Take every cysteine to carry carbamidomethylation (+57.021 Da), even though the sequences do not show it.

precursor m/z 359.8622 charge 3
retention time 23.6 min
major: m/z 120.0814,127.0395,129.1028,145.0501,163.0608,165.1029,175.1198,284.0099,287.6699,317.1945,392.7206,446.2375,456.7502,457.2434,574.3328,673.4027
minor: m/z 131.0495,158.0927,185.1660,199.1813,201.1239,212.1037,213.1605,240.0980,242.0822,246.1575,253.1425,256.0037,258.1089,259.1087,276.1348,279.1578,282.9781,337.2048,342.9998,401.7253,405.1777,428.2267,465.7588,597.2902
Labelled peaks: 120.0814 is Imm-F; 158.0927 is y1-NH3; 175.1198 is y1; 240.0980 is int QE-H2O; 246.1575 is y2; 258.1089 is int QE; 259.1087 is b2-NH3; 276.1348 is b2; 279.1578 is y5-NH3²⁺; 287.6699 is y5²⁺; 317.1945 is y3; 337.2048 is y6²⁺; 392.7206 is y7-H2O²⁺; 401.7253 is y7²⁺; 405.1777 is b3; 428.2267 is y4-H2O; 446.2375 is y4; 456.7502 is y8-H2O²⁺; 457.2434 is y8-NH3²⁺; 465.7588 is y8²⁺; 574.3328 is y5; 673.4027 is y6
Top candidate: FQEVKEAAR
Assignment confidence: near certain
Chemical formula: C47H76N14O15 | Precursor mass error: +3.1 ppm | Bonds covered: 8 of 8 | Neutral mass: 1076.565 Da | Residues whose order the peaks leave open: none

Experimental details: Organism(s): Homo sapiens. Enzymatic digestion was performed using trypsin. MS/MS fragmentation: HCD.